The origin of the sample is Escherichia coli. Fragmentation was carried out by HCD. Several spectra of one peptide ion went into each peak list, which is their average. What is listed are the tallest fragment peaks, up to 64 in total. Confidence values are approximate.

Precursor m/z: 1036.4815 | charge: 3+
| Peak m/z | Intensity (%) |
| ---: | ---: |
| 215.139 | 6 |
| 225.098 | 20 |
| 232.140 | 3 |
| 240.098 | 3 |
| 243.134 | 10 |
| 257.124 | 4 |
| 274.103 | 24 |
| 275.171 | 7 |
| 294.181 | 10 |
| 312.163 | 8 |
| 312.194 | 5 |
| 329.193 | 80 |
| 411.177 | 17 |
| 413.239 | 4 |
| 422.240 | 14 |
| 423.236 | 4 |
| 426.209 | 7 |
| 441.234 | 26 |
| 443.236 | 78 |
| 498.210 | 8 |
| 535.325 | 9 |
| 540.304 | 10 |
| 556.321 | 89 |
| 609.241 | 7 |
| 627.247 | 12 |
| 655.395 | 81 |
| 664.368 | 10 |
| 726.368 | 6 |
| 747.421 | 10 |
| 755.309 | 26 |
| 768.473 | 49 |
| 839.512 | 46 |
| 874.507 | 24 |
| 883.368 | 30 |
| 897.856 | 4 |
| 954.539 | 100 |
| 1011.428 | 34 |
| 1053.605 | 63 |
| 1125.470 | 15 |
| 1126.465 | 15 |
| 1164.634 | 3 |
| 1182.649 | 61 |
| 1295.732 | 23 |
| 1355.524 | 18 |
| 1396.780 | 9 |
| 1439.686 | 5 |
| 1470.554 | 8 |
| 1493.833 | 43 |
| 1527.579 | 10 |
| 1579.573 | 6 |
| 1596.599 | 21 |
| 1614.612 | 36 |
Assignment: SHWSEQQQN(+0.98)NDN(+0.98)GSPTLEVDALVLNPGR
Est. probability: 50%
Other candidates: SHWSEQQQNN(+0.98)DN(+0.98)GSPTLEVDALVLNPGR (45%)
The fragments leave the site open.
What each peak is for the first candidate: 215.139 is internal-TL, 225.098 is b2, 232.140 is y2, 243.134 is internal-LE, 257.124 is internal-QQ, 294.181 is internal-PTL-18, 312.194 is internal-PTL, 329.193 is y3, 411.177 is b3, 426.209 is y4-17, 441.234 is internal-PTLE, 443.236 is y4, 498.210 is b4, 540.304 is internal-PTLEV, 556.321 is y5, 609.241 is b5-18, 627.247 is b5, 655.395 is y6, 747.421 is y14^2, 755.309 is b6, 768.473 is y7, 839.512 is y8, 883.368 is b7, 897.856 is b16-18^2, 954.539 is y9, 1011.428 is b8, 1053.605 is y10, 1126.465 is b9, 1164.634 is y11-18, 1182.649 is y11, 1295.732 is y12, 1355.524 is b11, 1396.780 is y13, 1470.554 is b12, 1493.833 is y14, 1527.579 is b13, 1596.599 is b14-18, 1614.612 is b14